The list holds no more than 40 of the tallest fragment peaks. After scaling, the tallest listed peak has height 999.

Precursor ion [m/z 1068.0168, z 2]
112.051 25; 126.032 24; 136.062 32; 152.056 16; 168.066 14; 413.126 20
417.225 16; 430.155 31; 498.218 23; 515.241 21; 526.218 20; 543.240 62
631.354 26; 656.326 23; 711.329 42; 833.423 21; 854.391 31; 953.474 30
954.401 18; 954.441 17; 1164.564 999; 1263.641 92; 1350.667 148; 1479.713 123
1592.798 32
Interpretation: NGEELLESVPYASDTIQNR (99%)
PTMs: none; Explained intensity: 89%; Bonds covered: 9 of 18; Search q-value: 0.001; Precursor neutral mass: 2134.019 Da
Identified fragments: 417.225: y3, 631.354: y5, 833.423: y7, 1164.564: y10, 1263.641: y11, 1350.667: y12, 1479.713: y13, 1592.798: y14, 430.155: b4, 543.240: b5, 656.326: b6, 413.126: b4-NH3, 526.218: b5-NH3, 854.391: b8-H2O, 953.474: b9-H2O, 954.441: b9-NH3

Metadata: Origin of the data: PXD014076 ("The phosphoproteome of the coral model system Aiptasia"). The sample analysed here came from Exaiptasia diaphana. The sample: material: whole anemones; extract: TiO2 phosphopeptide enrichment after high pH fractionation. The sample was digested using trypsin. Peaks come from MaxQuant's processed lists, in which most multiply charged fragments are given as 1+.